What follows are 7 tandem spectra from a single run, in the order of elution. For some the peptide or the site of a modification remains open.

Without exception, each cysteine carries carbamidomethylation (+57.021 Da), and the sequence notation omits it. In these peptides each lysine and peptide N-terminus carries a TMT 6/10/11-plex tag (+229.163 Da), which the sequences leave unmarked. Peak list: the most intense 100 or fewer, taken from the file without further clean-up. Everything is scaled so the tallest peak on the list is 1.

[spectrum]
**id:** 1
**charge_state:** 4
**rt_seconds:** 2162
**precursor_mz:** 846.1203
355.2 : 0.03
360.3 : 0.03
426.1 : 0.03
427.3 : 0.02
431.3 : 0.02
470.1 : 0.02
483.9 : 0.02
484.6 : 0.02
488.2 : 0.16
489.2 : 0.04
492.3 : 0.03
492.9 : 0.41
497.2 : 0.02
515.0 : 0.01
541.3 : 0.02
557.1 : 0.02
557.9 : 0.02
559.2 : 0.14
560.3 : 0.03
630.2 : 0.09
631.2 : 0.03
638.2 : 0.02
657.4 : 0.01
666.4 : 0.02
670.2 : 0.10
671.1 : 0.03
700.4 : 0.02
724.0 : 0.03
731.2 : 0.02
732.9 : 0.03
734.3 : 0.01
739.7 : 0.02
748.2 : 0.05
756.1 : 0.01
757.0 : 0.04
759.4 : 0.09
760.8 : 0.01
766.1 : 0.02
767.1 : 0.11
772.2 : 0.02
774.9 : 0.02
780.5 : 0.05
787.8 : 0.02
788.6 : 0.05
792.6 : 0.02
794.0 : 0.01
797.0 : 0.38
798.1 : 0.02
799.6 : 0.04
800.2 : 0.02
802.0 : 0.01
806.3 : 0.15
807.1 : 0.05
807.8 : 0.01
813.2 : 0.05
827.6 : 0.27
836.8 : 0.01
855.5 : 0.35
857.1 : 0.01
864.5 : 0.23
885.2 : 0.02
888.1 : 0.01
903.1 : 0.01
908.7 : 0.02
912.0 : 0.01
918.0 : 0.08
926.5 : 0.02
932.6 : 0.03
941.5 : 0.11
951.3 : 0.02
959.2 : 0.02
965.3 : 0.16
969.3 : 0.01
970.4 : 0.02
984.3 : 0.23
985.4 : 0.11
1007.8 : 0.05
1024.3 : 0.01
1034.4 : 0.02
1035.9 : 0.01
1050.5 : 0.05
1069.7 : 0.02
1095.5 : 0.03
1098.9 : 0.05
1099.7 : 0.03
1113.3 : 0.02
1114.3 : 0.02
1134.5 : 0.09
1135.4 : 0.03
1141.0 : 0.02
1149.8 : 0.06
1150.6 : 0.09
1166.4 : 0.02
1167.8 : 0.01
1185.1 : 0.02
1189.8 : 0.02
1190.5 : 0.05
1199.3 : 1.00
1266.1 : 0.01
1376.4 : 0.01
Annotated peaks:
* 488.2 = y5
* 559.2 = y6
* 630.2 = y7
* 759.4 = y8
* 984.3 = y10
* 492.9 = y10^2+
* 827.6 = y16^2+
* 864.5 = b11^2+
* 1034.4 = b14^2+
* 1098.9 = b15^2+
* 1134.5 = b16^2+
* 1199.3 = b17^2+
* 541.3 = y6-H2O
* 1095.5 = y11-H2O
* 855.5 = b11-H2O^2+
* 1050.5 = b15-H3PO4^2+
* 489.2 = y5 M+1
* 560.3 = y6 M+1
* 631.2 = y7 M+1
First choice: TTES(+79.97)GS(+79.97)DSESKPDQEAEPQEAAGAQGR via the M+1 peak 15%; TT(+79.97)ES(+79.97)GSDSESKPDQEAEPQEAAGAQGR via the M+1 peak 15%; T(+79.97)TES(+79.97)GSDSESKPDQEAEPQEAAGAQGR via the M+1 peak 10%; TTES(+79.97)GSDS(+79.97)ESKPDQEAEPQEAAGAQGR via the M+1 peak 10%

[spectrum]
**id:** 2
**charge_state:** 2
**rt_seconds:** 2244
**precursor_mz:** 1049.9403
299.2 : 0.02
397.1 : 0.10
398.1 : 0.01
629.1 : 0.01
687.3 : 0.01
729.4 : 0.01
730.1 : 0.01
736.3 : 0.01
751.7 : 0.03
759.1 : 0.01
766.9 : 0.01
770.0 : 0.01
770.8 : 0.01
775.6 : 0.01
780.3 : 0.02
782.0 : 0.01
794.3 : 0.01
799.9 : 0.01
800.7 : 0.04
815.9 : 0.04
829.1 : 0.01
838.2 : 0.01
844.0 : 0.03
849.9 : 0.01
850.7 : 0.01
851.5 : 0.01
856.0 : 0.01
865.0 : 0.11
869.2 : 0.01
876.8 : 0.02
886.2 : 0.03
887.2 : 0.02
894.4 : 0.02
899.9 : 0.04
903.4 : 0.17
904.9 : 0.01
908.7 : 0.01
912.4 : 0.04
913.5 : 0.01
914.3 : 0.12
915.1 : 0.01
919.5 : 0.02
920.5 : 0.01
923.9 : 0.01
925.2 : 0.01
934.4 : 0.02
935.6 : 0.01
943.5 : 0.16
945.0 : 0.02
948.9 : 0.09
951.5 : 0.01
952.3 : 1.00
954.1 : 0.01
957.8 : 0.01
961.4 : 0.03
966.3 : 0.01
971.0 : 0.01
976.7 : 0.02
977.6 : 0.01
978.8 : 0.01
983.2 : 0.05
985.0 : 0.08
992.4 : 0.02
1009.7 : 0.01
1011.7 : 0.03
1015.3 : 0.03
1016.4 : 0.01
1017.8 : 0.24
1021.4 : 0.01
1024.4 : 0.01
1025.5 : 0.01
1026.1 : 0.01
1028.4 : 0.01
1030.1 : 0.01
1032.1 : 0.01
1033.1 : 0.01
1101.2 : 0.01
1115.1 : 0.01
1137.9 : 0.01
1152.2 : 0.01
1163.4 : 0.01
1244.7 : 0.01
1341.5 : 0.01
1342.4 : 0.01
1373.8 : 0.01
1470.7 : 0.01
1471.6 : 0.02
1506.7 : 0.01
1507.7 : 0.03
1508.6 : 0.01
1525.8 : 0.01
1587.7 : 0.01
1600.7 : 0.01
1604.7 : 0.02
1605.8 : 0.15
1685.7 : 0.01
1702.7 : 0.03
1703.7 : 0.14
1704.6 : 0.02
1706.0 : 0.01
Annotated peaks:
* 1605.8 = y12
* 1702.7 = y13
* 397.1 = b1
* 800.7 = b9^2+
* 914.3 = b12^2+
* 1507.7 = y12-H3PO4
* 1604.7 = y13-H3PO4
* 1017.8 = b5-H3PO4
* 751.7 = b9-H3PO4^2+
* 865.0 = b12-H3PO4^2+
* 948.9 = b4 or b13-H2O^2+
* 398.1 = b1 M+1
* 1508.6 = y12-H3PO4 M+1
First choice: S(+79.97)PPKS(+79.97)PEEEGAVSS(+79.97) 50%; S(+79.97)PPKS(+79.97)PEEEGAVS(+79.97)S 45%
Taxon: Homo sapiens

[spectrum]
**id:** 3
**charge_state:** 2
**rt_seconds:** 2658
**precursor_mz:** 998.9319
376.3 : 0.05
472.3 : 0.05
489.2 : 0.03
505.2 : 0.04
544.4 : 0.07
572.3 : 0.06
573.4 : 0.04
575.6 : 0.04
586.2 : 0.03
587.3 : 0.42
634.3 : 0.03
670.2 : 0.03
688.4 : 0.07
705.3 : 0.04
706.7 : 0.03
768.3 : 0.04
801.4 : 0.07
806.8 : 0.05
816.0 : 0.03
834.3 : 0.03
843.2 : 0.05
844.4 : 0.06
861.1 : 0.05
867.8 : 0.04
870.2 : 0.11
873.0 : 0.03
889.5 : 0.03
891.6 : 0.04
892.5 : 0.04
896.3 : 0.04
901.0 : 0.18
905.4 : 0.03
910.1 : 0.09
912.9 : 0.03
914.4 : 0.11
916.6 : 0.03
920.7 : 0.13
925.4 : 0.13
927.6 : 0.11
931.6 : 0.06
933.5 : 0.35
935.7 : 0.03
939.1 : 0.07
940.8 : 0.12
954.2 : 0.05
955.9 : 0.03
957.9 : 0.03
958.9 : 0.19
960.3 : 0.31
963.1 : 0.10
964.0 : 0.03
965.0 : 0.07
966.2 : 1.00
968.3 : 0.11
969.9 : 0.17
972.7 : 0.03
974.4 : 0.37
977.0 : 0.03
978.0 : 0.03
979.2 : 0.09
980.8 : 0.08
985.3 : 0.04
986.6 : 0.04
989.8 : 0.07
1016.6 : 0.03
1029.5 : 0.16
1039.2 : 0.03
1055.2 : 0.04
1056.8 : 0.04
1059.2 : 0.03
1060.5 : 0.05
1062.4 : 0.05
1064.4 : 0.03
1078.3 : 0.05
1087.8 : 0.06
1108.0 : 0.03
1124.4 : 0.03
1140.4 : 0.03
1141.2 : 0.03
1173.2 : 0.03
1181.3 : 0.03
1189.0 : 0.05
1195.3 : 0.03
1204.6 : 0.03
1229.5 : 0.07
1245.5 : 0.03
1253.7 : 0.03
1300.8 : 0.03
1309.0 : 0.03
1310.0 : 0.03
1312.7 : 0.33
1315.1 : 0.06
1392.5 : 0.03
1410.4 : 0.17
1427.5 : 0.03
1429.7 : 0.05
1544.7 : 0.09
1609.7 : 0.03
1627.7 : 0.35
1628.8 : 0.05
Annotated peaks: no ion series assigned
First choice: no reliable match

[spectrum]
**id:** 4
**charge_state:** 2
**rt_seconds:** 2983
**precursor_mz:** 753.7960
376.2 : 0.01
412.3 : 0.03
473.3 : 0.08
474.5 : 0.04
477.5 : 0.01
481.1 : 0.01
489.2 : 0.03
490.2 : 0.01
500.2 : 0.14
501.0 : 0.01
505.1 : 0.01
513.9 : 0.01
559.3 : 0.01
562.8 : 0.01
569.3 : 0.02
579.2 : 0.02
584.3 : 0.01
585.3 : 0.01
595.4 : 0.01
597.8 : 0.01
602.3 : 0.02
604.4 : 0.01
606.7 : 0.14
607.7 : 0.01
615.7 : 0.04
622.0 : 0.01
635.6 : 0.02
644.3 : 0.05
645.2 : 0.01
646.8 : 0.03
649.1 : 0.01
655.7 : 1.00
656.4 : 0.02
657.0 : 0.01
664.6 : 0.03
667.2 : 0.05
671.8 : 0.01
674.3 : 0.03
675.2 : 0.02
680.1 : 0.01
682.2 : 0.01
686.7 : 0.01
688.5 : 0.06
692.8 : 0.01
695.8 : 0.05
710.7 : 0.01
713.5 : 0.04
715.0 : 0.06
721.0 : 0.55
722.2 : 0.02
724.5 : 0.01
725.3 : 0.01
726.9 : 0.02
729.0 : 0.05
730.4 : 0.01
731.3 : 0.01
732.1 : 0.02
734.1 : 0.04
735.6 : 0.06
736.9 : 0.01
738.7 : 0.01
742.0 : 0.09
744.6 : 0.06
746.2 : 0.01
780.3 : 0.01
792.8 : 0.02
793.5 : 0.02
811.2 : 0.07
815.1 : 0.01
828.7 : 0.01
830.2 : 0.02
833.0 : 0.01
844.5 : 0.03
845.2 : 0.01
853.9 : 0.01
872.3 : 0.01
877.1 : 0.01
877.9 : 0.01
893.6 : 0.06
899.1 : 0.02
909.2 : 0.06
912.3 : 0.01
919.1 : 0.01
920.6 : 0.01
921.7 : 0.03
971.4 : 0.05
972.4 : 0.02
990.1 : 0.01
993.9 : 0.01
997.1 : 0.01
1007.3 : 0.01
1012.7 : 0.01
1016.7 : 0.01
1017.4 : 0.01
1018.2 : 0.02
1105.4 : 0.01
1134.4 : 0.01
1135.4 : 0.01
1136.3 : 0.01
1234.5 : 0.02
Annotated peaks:
* 500.2 = y4
* 667.2 = y5
* 412.3 = b2-H3PO4
* 579.2 = b3-H3PO4
* 742.0 = b4-H3PO4
* 909.2 = b5-H3PO4
* 1234.5 = b8-H3PO4
First choice: S(+79.97)LS(+79.97)YS(+79.97)PVER 90%
Calculated mass: 1505.5808 Da
Taxon: Homo sapiens
Order not fixed by the main ion series: S1-Y4, P6-R9

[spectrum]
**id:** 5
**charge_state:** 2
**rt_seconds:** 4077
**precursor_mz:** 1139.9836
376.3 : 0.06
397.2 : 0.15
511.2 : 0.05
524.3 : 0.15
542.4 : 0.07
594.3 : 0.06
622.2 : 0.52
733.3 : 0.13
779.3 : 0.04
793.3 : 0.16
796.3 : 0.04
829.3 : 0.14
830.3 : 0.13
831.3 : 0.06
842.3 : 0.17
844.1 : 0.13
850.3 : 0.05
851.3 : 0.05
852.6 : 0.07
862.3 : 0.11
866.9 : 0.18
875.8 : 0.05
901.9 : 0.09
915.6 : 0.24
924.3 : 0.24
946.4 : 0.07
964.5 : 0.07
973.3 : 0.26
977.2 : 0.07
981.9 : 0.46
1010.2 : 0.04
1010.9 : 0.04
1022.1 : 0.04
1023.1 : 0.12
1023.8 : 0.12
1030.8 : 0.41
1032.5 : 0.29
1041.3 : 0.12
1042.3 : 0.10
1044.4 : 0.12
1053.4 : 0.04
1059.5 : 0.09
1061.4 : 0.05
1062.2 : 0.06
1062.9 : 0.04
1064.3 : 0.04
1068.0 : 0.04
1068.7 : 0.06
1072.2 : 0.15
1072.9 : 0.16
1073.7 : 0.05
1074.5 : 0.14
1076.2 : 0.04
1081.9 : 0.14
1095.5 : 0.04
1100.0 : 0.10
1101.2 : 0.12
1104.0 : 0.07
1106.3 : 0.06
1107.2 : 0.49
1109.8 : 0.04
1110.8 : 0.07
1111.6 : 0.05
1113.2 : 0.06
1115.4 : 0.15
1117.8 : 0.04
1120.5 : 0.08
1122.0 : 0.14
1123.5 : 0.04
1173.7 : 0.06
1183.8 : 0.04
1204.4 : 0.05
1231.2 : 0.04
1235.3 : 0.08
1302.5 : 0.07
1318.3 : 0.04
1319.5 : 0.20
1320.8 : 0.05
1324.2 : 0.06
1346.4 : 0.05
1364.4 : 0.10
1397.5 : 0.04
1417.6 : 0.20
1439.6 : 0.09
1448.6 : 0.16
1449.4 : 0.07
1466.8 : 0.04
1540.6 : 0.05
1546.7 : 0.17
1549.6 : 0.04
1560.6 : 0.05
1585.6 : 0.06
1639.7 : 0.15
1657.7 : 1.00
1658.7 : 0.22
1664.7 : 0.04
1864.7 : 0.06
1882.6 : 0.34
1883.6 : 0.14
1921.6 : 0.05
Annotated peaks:
* 733.3 = y6
* 862.3 = y7
* 1364.4 = y11
* 1560.6 = y13
* 1657.7 = y14
* 829.3 = y14^2+
* 1882.6 = y16
* 397.2 = b1
* 622.2 = b3
* 1044.4 = b7
* 1173.7 = b8
* 1302.5 = b9
* 1417.6 = b10
* 1546.7 = b11
* 1030.8 = b15^2+
* 1639.7 = y14-H2O
* 1864.7 = y16-H2O
* 524.3 = b3-H3PO4
* 946.4 = b7-H3PO4
* 1319.5 = b10-H3PO4
* 1448.6 = b11-H3PO4
* 1585.6 = b12-H3PO4
* 793.3 = b12-H3PO4^2+
* 866.9 = b13-H3PO4^2+
* 924.3 = b14-H3PO4^2+
* 981.9 = b15-H3PO4^2+
* 1032.5 = b16-H3PO4^2+
* 594.3 = a3
* 1449.4 = b11-H3PO4 M+1
* 1658.7 = y14 M+1
* 1883.6 = y16 M+1
First choice: S(+79.97)PQPPVEEEDEHFDDTV 99%
Calculated mass: 2277.9518 Da
Taxon: Homo sapiens
Order not fixed by the main ion series: P2-Q3, P5-V6, H12-D15, T16-V17

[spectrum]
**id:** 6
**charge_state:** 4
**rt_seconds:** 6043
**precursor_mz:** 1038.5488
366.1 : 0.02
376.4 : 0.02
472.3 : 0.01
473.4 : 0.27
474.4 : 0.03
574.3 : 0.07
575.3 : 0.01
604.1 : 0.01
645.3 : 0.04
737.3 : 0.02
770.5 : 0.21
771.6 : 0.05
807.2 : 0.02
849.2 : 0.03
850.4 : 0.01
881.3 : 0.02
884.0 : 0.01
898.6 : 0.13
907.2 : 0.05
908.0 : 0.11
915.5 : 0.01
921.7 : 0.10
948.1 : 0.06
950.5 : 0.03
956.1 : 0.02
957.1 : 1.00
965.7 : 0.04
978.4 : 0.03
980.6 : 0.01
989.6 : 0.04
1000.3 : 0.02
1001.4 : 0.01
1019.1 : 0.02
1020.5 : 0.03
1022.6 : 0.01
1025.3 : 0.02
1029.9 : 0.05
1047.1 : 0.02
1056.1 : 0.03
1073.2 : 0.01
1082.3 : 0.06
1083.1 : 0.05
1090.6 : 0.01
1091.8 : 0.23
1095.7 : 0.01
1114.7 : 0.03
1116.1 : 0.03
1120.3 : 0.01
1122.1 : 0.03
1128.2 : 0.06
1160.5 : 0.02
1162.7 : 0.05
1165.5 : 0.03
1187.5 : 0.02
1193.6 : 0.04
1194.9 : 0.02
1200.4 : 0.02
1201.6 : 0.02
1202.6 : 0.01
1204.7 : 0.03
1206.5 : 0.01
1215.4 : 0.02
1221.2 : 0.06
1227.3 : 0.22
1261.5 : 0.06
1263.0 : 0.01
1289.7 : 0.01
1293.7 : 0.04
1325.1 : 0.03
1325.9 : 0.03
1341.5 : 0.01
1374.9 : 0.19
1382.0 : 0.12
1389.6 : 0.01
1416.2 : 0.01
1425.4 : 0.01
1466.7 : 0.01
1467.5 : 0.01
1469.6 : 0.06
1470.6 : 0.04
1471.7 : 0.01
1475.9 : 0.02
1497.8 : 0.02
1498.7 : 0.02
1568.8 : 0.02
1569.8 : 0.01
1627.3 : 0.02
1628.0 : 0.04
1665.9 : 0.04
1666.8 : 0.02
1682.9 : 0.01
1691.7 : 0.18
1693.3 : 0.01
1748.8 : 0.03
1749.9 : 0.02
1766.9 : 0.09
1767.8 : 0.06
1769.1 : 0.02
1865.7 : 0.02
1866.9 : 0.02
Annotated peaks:
* 376.4 = y1
* 473.4 = y2
* 574.3 = y3
* 770.5 = y5
* 898.6 = y6
* 1114.7 = y8
* 957.1 = b13^2+
* 1056.1 = b15^2+
* 1091.8 = b16^2+
* 1204.7 = b18^2+
* 1382.0 = b21^2+
* 1627.3 = b26^2+
* 1691.7 = b27^2+
* 474.4 = y2 M+1
* 575.3 = y3 M+1
* 771.6 = y5 M+1
First choice: TNMSSVKT(+79.97)PETVVPTAPELQISTSTDQPVTPK 70%; TNMSSVKTPET(+79.97)VVPTAPELQISTSTDQPVTPK 10%; TNMS(+79.97)SVKTPETVVPTAPELQISTSTDQPVTPK 10%; TNMSS(+79.97)VKTPETVVPTAPELQISTSTDQPVTPK 5%
Taxon: Homo sapiens

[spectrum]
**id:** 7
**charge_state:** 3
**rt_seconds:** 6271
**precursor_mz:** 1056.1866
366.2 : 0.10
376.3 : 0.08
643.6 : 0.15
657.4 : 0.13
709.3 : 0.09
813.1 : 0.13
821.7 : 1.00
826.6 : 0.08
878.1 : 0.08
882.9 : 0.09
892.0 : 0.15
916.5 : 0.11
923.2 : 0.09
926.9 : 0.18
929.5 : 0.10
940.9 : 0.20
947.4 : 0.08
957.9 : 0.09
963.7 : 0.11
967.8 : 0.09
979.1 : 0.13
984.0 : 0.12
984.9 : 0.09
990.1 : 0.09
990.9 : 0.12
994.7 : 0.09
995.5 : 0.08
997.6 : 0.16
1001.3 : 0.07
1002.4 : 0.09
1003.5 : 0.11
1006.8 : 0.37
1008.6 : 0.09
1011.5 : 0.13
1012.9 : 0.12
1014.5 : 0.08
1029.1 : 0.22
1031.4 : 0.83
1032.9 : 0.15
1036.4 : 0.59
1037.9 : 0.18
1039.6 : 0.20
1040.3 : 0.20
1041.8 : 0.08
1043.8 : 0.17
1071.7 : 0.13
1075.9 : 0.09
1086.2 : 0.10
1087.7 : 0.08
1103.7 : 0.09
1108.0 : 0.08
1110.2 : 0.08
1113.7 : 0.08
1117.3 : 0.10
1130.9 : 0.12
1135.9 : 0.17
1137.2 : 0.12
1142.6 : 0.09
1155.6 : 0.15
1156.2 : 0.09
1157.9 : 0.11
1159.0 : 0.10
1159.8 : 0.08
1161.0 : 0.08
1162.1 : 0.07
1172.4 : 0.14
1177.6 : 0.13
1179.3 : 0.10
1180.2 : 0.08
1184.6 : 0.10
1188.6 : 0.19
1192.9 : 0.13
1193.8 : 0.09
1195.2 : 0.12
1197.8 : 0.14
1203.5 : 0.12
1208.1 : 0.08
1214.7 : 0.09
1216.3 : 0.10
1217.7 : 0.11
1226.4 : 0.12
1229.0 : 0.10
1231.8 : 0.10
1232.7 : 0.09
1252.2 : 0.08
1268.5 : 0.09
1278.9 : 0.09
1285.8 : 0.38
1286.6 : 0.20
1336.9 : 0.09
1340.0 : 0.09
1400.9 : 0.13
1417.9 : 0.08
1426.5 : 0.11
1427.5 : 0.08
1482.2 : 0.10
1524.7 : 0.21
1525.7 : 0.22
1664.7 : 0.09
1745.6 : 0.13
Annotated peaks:
* 376.3 = y1
* 947.4 = y6
* 1188.6 = y8
* 1285.8 = y9
* 821.7 = y12^2+
* 878.1 = y13^2+
* 1226.4 = y19^2+
* 1336.9 = y21^2+
* 1524.7 = b11
* 826.6 = b13-H3PO4^2+
* 892.0 = b14-H3PO4^2+
* 1208.1 = b19-H2O^2+
* 929.5 = b6 or y6-H2O
* 940.9 = b14^2+ or b15-H3PO4^2+
* 1075.9 = y16^2+ or y7
* 1110.2 = b17^2+ or y17-H2O^2+
* 1525.7 = b11 M+1
First choice: YTYGQSSMS(+79.97)PLPQMPIQTLQDNK via the M+1 peak 60%; YTYGQSS(+79.97)MSPLPQMPIQTLQDNK via the M+1 peak 20%; YTYGQS(+79.97)SMSPLPQMPIQTLQDNK via the M+1 peak 15%
Taxon: Homo sapiens

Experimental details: Taxonomy: Homo sapiens. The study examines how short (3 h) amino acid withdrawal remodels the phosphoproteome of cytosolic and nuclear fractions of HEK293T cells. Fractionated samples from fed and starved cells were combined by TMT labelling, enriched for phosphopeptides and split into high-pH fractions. The sample: strain: HEK293T; material: cells; extract: phosphopeptide enrichment (Fe-NTA); fraction: 1. Enzyme used for proteolysis: trypsin. Instrument and fragmentation method: Orbitrap Fusion Lumos, CID. Fragments were measured at unit resolution, so match them within 0.5 m/z.